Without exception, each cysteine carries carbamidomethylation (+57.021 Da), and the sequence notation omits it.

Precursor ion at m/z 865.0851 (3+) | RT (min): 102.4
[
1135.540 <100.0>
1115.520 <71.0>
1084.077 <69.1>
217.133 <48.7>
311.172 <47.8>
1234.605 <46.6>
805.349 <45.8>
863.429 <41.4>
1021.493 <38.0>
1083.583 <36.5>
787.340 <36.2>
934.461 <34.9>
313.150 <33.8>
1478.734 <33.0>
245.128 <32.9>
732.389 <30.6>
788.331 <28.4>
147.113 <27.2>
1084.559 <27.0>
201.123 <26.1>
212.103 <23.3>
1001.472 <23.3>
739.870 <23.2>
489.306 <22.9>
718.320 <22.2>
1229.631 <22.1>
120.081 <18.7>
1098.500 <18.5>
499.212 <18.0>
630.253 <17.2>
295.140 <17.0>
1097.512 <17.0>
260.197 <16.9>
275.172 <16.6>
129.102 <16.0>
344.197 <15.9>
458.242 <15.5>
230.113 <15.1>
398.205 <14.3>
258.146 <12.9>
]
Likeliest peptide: QTTGQMASPVNPFVNSAMNETIQK
Reliability: near certain
Alternative assignments: none close
Bonds covered: 14 of 23; Species: Rhizobium johnstonii; Precursor neutral mass: 2592.233 Da; Order taken from the database: Q1-T2, T3-A7, P9-V10, P12-F13, N19-E20, T21-I22
Annotated peaks: [(120.081, "imm(F)"), (129.102, "y1-H2O"), (147.113, "y1"), (212.103, "b2-H2O"), (217.133, "PF-CO internal"), (230.113, "b2"), (245.128, "PF internal"), (258.146, "y2-NH3"), (275.172, "y2"), (311.172, "PVN internal"), (313.150, "b3-H2O"), (344.197, "PFV internal"), (398.205, "SPVN internal"), (458.242, "VNPF internal"), (489.306, "y4"), (499.212, "b5-NH3"), (630.253, "b6-NH3"), (718.320, "b7"), (732.389, "y6"), (739.870, "y13 2+"), (787.340, "b8-H2O"), (788.331, "b8-NH3"), (805.349, "b8"), (863.429, "y7"), (934.461, "y8"), (1001.472, "b10"), (1021.493, "y9"), (1097.512, "b11-H2O"), (1098.500, "b11-NH3"), (1115.520, "b11"), (1135.540, "y10"), (1234.605, "y11"), (1478.734, "y13")]

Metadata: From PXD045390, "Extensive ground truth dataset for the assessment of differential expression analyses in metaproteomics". Proteins were cut into peptides with trypsin. The measurements used Orbitrap Exploris 480 as the mass spectrometer and HCD for fragmentation.